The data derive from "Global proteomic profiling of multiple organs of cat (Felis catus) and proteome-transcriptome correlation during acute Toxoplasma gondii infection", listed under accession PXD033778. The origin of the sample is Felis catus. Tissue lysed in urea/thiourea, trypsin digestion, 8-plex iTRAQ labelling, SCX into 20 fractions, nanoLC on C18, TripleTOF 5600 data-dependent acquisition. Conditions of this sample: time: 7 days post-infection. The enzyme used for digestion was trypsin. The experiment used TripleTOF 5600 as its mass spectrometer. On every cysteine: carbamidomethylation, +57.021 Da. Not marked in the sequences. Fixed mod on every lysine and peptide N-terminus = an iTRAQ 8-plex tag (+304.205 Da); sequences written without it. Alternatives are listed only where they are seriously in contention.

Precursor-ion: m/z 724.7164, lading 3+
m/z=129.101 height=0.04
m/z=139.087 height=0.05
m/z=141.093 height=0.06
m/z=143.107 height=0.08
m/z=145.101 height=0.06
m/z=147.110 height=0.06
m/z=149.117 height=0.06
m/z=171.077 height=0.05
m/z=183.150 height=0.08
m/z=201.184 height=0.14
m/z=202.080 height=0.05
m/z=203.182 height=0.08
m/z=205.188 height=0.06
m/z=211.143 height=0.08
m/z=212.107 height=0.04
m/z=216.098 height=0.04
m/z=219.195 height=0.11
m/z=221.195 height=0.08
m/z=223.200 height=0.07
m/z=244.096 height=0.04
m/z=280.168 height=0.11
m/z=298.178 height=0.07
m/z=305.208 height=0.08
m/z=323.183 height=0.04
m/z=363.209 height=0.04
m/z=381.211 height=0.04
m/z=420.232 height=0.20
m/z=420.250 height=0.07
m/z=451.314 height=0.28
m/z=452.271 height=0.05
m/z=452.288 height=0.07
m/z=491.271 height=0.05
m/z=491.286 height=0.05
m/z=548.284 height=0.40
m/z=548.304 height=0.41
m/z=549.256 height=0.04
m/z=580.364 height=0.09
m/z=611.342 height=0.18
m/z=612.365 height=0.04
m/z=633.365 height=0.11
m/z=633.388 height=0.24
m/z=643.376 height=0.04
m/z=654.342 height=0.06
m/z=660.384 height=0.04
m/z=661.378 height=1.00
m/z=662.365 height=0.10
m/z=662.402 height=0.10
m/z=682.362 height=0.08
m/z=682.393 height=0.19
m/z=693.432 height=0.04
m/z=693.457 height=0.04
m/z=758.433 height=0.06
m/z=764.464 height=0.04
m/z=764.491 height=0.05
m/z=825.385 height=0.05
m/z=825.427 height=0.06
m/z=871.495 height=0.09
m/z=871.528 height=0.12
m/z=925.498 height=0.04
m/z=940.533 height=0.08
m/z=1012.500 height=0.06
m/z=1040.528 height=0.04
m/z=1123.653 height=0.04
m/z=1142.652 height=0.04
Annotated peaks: y1 (451.31), y2 (611.34), y3 (682.39), y6 (1012.50), b1 (420.23), b2 (491.27), b3 (548.30), b4 (661.38), b5 (758.43), b6 (871.53), y7-H2O²⁺ (548.28), b4-H2O (643.38), b7-H2O (940.53), b9-H2O (1142.65), a4 (633.39), internal-LP-CO (183.15), internal-SN (202.08), internal-LP (211.14)
Assignment: DAGLPLSTTSNEACK
Confidence: very strong
Modifications: only the fixed ones
Formula: C77[13C]14H154N24[15N]2O32S
Theoretical neutral mass: 2171.1354 Da
Precursor error: -3.7 ppm
Intensity explained: 55%
Bond coverage: 10 of 14